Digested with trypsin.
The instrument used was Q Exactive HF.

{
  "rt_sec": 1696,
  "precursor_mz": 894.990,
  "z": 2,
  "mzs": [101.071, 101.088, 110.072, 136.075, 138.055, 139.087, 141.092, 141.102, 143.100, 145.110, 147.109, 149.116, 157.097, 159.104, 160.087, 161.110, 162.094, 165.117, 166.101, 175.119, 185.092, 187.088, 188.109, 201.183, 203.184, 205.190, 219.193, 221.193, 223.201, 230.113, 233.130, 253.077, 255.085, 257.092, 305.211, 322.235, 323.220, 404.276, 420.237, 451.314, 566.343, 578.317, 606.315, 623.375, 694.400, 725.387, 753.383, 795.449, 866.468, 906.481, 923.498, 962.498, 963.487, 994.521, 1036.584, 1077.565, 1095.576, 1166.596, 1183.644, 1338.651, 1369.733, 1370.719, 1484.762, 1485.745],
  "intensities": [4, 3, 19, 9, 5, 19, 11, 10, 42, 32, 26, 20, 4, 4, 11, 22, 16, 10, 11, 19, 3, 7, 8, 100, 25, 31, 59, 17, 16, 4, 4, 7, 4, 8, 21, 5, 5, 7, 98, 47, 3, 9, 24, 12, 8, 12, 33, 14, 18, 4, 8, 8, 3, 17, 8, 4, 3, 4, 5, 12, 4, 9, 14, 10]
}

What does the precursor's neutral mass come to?
1787.965 Da, the result of (m/z minus 1.00728) times 2.

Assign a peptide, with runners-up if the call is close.
(+304.21)-DWFLQTAGDK(+304.21)
Match probability: 99%

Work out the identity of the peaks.
451.314: y(1)
566.343: y(2)
694.400: y(4)
795.449: y(5)
923.498: y(6)
1036.584: y(7)
1183.644: y(8)
1369.733: y(9)
420.237: b(1)
606.315: b(2)
753.383: b(3)
866.468: b(4)
994.521: b(5)
1095.576: b(6)
1166.596: b(7)
1338.651: b(9)
906.481: y(6)-NH3
1077.565: b(6)-H2O
578.317: a(2)
725.387: a(3)
230.113: int(TAG)
101.071: Q immonium
305.211: cleaved tag

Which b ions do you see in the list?
b1, b2, b3, b4, b5, b6, b7 and b9.

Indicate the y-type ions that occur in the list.
y1, y2, y4, y5, y6, y7, y8 and y9.

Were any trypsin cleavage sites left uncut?
Count: 0.